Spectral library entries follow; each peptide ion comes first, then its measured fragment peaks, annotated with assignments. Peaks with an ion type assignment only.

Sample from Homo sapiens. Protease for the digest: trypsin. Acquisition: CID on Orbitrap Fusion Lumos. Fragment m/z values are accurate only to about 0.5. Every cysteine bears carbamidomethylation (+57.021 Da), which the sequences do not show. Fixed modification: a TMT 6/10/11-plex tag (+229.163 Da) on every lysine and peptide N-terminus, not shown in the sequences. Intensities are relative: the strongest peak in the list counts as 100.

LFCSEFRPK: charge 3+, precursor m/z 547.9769
[343.32, 4] "b1",
[376.33, 5] "y1",
[388.88, 100] "y4(2+)",
[473.40, 39] "y2",
[474.36, 4] "y2 13C",
[490.39, 4] "b2",
[585.47, 17] "b7(2+)",
[612.46, 4] "y3-NH3",
[633.83, 3] "b8(2+)",
[650.38, 18] "b3 or y8(2+)",
[737.46, 4] "b4",
[759.54, 2] "y4-NH3",
[866.47, 44] "b5",
[867.44, 8] "b5 13C"
ID confidence: 99%